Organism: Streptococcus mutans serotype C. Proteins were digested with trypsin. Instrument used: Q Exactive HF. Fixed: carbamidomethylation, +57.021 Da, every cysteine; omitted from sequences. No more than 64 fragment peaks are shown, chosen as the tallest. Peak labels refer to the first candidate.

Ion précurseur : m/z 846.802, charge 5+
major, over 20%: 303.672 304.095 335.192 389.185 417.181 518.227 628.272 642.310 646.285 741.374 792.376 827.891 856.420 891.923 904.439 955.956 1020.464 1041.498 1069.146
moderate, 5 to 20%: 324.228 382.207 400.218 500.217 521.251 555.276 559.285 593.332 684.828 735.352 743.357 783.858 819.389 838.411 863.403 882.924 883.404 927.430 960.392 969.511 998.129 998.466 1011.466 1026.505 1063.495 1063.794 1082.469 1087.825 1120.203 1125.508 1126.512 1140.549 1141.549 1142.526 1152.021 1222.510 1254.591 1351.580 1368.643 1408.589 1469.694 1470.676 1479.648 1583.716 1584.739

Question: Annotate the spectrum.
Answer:
b3: 304.095
internal PIL: 324.228
y3: 335.192
a4: 389.185
internal GLTQ: 400.218
b4: 417.181
b5-H2O: 500.217
b5: 518.227
y9(2+): 521.251
y5: 555.276
internal PILGPD: 593.332
b6-H2O: 628.272
y6: 642.310
b6: 646.285
y12(2+): 684.828
y13(2+): 735.352
y7: 741.374
y14-NH3(2+): 783.858
y14(2+): 792.376
y15-NH3(2+): 819.389
y15(2+): 827.891
b8-H2O: 838.411
b8: 856.420
y16(2+): 863.403
y17-H2O(2+): 882.924
y17-NH3(2+): 883.404
y17(2+): 891.923
y8: 904.439
y18(2+): 927.430
y19(2+): 955.956
b9: 969.511
y28(3+): 998.129
y28(3+) M+1: 998.466
y20-H2O(2+): 1011.466
y20(2+): 1020.464
y9: 1041.498
y31(3+): 1087.825
y32(3+): 1125.508
y10: 1140.549
y10 M+1: 1141.549
y22-H2O(2+): 1142.526
b21-NH3(2+): 1152.021
y11: 1254.591
y12: 1368.643
y13: 1469.694
y14: 1583.716

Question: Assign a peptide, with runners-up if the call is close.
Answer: DMGLTQPILGPDGFNDEKYVEGAGAANTNNVHYVSGYSTK
ID confidence: very strong

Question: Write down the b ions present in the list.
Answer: b3, b4, b5, b6, b8 and b9.